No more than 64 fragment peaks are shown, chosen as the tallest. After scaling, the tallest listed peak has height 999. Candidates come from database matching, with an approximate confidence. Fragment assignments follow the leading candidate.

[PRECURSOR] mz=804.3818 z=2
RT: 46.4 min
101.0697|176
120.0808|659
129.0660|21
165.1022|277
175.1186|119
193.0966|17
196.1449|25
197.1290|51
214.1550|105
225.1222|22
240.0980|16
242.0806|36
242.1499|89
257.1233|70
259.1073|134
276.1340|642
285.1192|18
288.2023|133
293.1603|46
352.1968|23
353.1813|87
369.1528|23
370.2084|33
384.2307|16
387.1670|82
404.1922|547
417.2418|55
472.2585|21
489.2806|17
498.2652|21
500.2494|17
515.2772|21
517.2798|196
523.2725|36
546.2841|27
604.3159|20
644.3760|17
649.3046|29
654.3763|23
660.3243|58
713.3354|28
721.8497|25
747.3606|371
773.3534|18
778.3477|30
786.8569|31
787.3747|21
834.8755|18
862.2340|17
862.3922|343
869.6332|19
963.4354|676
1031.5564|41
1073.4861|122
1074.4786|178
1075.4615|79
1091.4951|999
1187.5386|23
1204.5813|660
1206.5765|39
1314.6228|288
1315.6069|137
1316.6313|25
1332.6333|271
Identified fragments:
1091.4951 → y9
963.4354 → y8
1204.5813 → y10
120.0808 → imm(F)
276.1340 → b2
404.1922 → b3
747.3606 → y6
862.3922 → y7
1314.6228 → y11-H2O
1332.6333 → y11
517.2798 → b4
1074.4786 → y9-NH3
101.0697 → imm(Q)
1315.6069 → y11-NH3
259.1073 → b2-NH3
288.2023 → y2
1073.4861 → y9-H2O
175.1186 → y1
214.1550 → internal QI-CO
242.1499 → internal QI
387.1670 → b3-NH3
257.1233 → internal QQ
660.3243 → y5
417.2418 → y3
370.2084 → internal QQI
546.2841 → y4
721.8497 → y12-H2O²⁺
1187.5386 → y10-NH3
498.2652 → internal QQIQ
500.2494 → b4-NH3
489.2806 → a4
Candidates:
1) FQQIQTDSNEEIR (prob. 90%)
Modifications: none | Formula: C67H106N20O26 | Monoisotopic mass: 1606.7587 Da | Precursor mass error: -6.0 ppm | Share of listed intensity explained: 86% | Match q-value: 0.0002 | Protein's organism: Drosophila melanogaster | Precursor neutral mass: 1606.749 Da | Order taken from the database: F1-Q2

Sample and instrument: Material from Drosophila melanogaster was analysed. Experimental condition: strain: w1118; material: sperm from seminal vesicles; time: 7 days old; medium: cornmeal medium. The protease here was trypsin. The peptides were measured on Q Exactive.